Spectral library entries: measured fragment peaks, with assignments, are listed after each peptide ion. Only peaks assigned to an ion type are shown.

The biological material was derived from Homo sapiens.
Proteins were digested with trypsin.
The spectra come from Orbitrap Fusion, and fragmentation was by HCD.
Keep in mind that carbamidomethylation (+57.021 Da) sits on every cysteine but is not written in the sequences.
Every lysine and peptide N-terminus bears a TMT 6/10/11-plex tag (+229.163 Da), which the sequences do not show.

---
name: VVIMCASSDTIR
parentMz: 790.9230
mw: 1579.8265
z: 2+
mz: [329.238, 230.170, 389.250, 428.307, 1252.603, 1153.534, 301.243, 541.391, 175.119, 1040.450, 1192.592, 672.432, 909.410, 832.464, 903.500, 781.916, 749.379, 400.312, 990.532, 288.203, 1293.637, 513.396, 678.341, 271.176, 158.092, 804.468, 1077.564, 187.144, 1275.628, 215.139, 591.310, 504.277, 487.250, 133.043, 286.103, 372.223, 1234.592, 1059.555, 304.113, 644.438, 1174.580, 1022.441, 391.146, 319.107]
abundance: [1000, 950, 776, 751, 737, 517, 517, 497, 470, 452, 345, 341, 258, 201, 186, 180, 150, 108, 102, 96, 90, 81, 81, 78, 60, 58, 53, 50, 47, 44, 43, 39, 36, 34, 33, 30, 28, 28, 26, 23, 22, 21, 21, 21]
ann: ["b1", "whole tag", "y3", "b2", "y11", "y10", "a1", "b3", "y1", "y9", "b9", "b4", "y8", "b5", "b6", "parent-H2O^2+", "y7", "a2", "b7", "y2", "b10", "a3", "y6", "y2-NH3", "y1-NH3", "a5", "b8", "int. TI-CO", "b10-H2O", "int. TI", "y5", "y4", "y4-NH3", "Imm-C(cam)", "int. SDT-H2O", "y3-NH3", "y11-H2O", "b8-H2O", "int. SDT", "a4", "b9-H2O", "y9-H2O", "int. SSDT", "int. CAS"]
Match probability: 99%

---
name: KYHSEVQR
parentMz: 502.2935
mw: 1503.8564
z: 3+
mz: [175.119, 552.316, 601.851, 618.321, 665.878, 444.280, 230.170, 755.379, 496.622, 294.217, 918.445, 496.290, 402.246, 110.071, 375.749, 487.796, 286.151, 531.289, 158.092, 378.194, 587.429, 112.087, 657.372, 101.071, 157.108]
abundance: [1000, 961, 581, 540, 530, 393, 330, 287, 273, 270, 263, 242, 229, 192, 154, 150, 134, 126, 105, 104, 89, 85, 65, 65, 58]
ann: ["y1", "b5^2+", "b6^2+", "y5", "b7^2+", "b3^2+", "whole tag", "y6", "parent-NH3^3+", "b1^2+", "y7", "parent-H2O^3+", "y3", "Imm-H", "b2^2+", "b4^2+", "y2-NH3", "y4", "y1-NH3", "y6^2+", "b1", "Imm-R-NH3", "b7-NH3^2+", "Imm-Q", "y1-H2O"]
Match probability: 99%

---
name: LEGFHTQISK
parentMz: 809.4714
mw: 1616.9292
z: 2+
mz: [230.170, 805.500, 800.468, 463.308, 676.387, 472.297, 813.448, 942.558, 1146.647, 704.452, 576.392, 1042.552, 376.275, 343.254, 1155.638, 529.319, 648.392, 1275.692, 914.495, 315.259, 785.452, 1089.622, 444.302, 1242.674, 1024.545, 638.350, 687.428, 110.071, 1128.646, 521.775, 1257.680, 1224.655, 1014.555, 886.498, 896.483, 471.782, 462.777, 629.346, 924.548, 1129.631, 457.752, 501.324, 512.774, 573.829, 239.114]
abundance: [1000, 764, 710, 675, 576, 572, 552, 550, 445, 411, 394, 379, 351, 337, 314, 305, 300, 290, 223, 197, 192, 123, 117, 114, 111, 93, 90, 87, 64, 63, 53, 52, 51, 50, 49, 49, 48, 40, 40, 33, 33, 31, 28, 22, 22]
ann: ["whole tag", "y5", "parent-H2O^2+", "y2", "b4", "b2", "b5", "y6", "y8", "y4", "y3", "b7", "y1", "b1", "b8", "b3", "a4", "y9", "b6", "a1", "a5", "y7", "a2", "b9", "b7-H2O", "y9^2+", "y4-NH3", "Imm-H", "y8-H2O", "b7^2+", "y9-H2O", "b9-H2O", "a7", "a6", "b6-H2O", "y6^2+", "y6-H2O^2+", "y9-H2O^2+", "y6-H2O", "y8-NH3", "b6^2+", "a3", "b7-H2O^2+", "y8^2+", "int. HT"]
Match probability: 99%

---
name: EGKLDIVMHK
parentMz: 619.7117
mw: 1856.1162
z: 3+
mz: [501.305, 607.382, 856.528, 513.335, 230.170, 376.276, 644.374, 672.903, 557.848, 743.446, 1001.605, 749.963, 110.071, 359.214, 741.433, 613.712, 1344.795, 257.171, 1213.757, 971.554, 1114.690, 322.691, 443.791, 331.217, 428.769, 372.225, 387.250, 1084.632]
abundance: [1000, 335, 330, 287, 266, 244, 225, 217, 212, 128, 97, 90, 83, 70, 66, 63, 55, 55, 52, 52, 38, 37, 31, 28, 25, 21, 19, 18]
ann: ["b5^2+", "b7^2+", "y5", "y2", "whole tag", "y1", "y3", "b8^2+", "b6^2+", "y4", "b5", "y9^2+", "Imm-H", "b1", "b9^2+", "parent-H2O^3+", "b8", "y2^2+", "b7", "y6", "b6", "y3^2+", "b4^2+", "a1", "y5^2+", "y4^2+", "b3^2+", "y7"]
Match probability: 99%

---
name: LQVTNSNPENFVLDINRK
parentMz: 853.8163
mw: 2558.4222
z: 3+
mz: [230.170, 986.546, 848.142, 376.276, 380.255, 343.254, 471.312, 872.506, 787.951, 570.382, 1045.568, 995.532, 1109.095, 785.471, 787.448, 1347.793, 970.589, 315.259, 1086.678, 1045.067, 674.402, 857.511, 874.530, 945.006]
abundance: [1000, 661, 641, 530, 528, 419, 332, 260, 248, 240, 238, 215, 212, 198, 192, 180, 169, 168, 163, 163, 158, 155, 150, 149]
ann: ["whole tag", "b7", "parent-NH3^3+", "y1", "y4^2+", "b1", "b2", "b6", "y11^2+ isotope", "b3", "y16^2+ isotope", "y15^2+", "y17^2+", "b5", "y11^2+", "y9", "y6-NH3", "a1", "y7", "y16^2+", "y9^2+", "y5-NH3", "y5", "y14^2+"]
Match probability: 99%

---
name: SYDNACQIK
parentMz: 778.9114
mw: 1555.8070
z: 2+
mz: [595.293, 230.170, 962.529, 376.275, 770.400, 1068.462, 1181.546, 769.906, 317.202, 489.360, 1077.557, 940.404, 709.337, 1240.621, 848.487, 617.419, 480.266, 1040.466, 912.410, 452.269, 289.207, 945.505, 1153.552, 600.390, 681.343, 1060.537, 760.418, 1050.456, 133.043, 1164.530]
abundance: [1000, 810, 771, 740, 679, 531, 393, 344, 327, 297, 281, 261, 243, 211, 208, 168, 156, 126, 106, 80, 79, 64, 52, 48, 44, 26, 26, 25, 24, 23]
ann: ["b3", "whole tag", "y6", "y1", "parent-NH3^2+", "b7", "b8", "parent-H2O^2+", "b1", "y2", "y7", "b6", "b4", "y8", "y5", "y3", "b2", "a7", "a6", "a2", "a1", "y6-NH3", "a8", "y3-NH3", "a4", "y7-NH3", "y4-NH3", "b7-H2O", "Imm-C(cam)", "b8-NH3"]
Match probability: 99%